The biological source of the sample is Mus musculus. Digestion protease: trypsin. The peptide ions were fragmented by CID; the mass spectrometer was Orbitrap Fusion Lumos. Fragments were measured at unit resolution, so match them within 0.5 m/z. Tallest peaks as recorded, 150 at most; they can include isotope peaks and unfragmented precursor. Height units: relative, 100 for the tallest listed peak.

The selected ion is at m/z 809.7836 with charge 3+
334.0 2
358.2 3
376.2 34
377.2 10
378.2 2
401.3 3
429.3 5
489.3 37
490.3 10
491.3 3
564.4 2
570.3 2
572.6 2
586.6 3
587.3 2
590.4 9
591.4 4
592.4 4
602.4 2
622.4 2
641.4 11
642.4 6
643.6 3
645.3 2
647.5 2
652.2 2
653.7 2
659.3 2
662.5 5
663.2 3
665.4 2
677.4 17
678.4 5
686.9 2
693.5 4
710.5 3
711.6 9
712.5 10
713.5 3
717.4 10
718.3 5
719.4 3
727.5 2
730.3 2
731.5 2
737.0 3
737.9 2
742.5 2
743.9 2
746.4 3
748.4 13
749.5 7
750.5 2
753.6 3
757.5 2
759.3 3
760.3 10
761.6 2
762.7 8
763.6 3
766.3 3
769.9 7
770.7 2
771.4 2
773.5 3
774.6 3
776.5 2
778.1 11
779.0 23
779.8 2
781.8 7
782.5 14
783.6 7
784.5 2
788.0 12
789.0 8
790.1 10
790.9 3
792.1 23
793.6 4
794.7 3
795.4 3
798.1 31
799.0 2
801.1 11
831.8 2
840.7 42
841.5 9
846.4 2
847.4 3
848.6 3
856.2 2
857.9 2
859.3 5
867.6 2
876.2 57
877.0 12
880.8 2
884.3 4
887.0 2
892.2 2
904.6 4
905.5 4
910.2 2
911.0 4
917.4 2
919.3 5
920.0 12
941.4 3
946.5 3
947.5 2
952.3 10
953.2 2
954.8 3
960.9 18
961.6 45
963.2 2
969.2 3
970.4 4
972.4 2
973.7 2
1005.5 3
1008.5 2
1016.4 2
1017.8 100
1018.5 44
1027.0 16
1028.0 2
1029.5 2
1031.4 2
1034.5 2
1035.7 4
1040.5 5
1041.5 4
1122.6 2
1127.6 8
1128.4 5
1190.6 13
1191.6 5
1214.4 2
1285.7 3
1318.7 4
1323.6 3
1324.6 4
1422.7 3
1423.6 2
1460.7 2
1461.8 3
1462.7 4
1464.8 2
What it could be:
#1 (ac)-SDK(tmt)DPPESPVVTGVASTLK(tmt), almost certain, 99%
Modified residues: acetylation on the N-terminus, a TMT 6/10/11-plex tag on K3 and a TMT 6/10/11-plex tag on K19 | Formula: C101[13C]8H181N23[15N]2O36 | Monoisotopic mass: 2426.3310 Da | Precursor error: -0.8 ppm | Matched intensity: 41% | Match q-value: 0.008 | Source protein: Protein FAM114A2 (Fam114a2, Q8VE88) | Residues: 2-20 | Protein's organism: Mus musculus
Labelled peaks:
376.2: y1
377.2: y1 isotope
489.3: y2
490.3: y2 isotope
590.4: y3
591.4: y3 isotope
677.4: y4
678.4: y4 isotope
711.6: b11^2
717.4: b4
718.3: b4 isotope
748.4: y5
749.5: y5 isotope
840.7: b14^2
876.2: b15^2
960.9: b17-18^2
1017.8: b18-18^2
1027.0: b18^2
1040.5: b7
1041.5: b7 isotope
1127.6: b8
1128.4: b8 isotope
1323.6: b10
1422.7: b11
1423.6: b11 isotope